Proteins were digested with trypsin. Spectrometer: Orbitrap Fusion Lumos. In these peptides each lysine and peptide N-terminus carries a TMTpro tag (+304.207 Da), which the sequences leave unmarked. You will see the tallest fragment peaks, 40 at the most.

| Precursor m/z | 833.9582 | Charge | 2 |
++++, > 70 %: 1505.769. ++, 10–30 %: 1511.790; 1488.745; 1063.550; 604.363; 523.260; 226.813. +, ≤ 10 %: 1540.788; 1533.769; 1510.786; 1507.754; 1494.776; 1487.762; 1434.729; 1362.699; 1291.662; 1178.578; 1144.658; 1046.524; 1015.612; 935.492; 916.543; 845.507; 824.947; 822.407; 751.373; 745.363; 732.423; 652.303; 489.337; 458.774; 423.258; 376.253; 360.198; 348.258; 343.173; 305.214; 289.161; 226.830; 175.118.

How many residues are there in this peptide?
The peptide has 13 residues.

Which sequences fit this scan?
ALDQLAVEYAGGR
Est. probability: 0.99

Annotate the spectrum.
y1 at 175.118 | y3 at 289.161 | intact tag at 305.214 | y4-NH3 at 343.173 | a1 at 348.258 | y4 at 360.198 | b1 at 376.253 | b2 at 489.337 | y5 at 523.260 | b3 at 604.363 | y6 at 652.303 | b4 at 732.423 | y7 at 751.373 | y8 at 822.407 | prec-H2O++ at 824.947 | b5 at 845.507 | b6 at 916.543 | y9 at 935.492 | b7 at 1015.612 | y10-NH3 at 1046.524 | y10 at 1063.550 | b8 at 1144.658 | y11 at 1178.578 | y12 at 1291.662